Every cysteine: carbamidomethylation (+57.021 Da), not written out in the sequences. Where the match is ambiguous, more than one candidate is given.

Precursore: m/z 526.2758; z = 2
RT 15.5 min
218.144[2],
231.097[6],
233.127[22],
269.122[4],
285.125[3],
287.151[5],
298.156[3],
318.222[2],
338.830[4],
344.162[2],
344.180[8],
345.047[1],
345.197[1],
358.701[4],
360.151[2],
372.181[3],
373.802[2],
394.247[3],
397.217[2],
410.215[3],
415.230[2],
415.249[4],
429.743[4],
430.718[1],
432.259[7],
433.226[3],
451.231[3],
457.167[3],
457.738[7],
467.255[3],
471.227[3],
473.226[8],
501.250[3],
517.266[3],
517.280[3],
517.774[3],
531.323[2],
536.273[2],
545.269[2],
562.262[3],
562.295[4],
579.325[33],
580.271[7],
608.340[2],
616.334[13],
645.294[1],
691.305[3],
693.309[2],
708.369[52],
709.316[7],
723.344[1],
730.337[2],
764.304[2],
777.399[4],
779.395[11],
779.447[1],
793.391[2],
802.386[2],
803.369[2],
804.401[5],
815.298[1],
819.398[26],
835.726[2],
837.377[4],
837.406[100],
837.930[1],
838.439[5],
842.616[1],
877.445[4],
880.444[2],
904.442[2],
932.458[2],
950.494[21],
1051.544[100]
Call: TLEEFREK
Confidence: 99%
Could also be: none found
Mods: none; Precursor mass error: +2.3 ppm; Explained intensity: 63%; Backbone bonds with an ion: 5 of 7; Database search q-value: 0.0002; Stretches of unproven order: R6-K8
Assignments:
  344.180 b3
  415.230 y3-NH3
  432.259 y3
  473.226 b4
  517.266 precursor-H2O^2+
  562.262 int(EEFR)
  562.295 y4-NH3
  579.325 y4
  708.369 y5
  819.398 y6-H2O
  837.406 y6
  950.494 y7
  1051.544 precursor

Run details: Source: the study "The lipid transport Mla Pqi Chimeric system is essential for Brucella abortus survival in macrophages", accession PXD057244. Sample origin: Brucella abortus. Sample details: material: cell lysate; extract: Strep-tag affinity pull-down of MpcA (MagStrep XT beads). Proteins were cut into peptides with trypsin. The measurements were made on timsTOF Pro.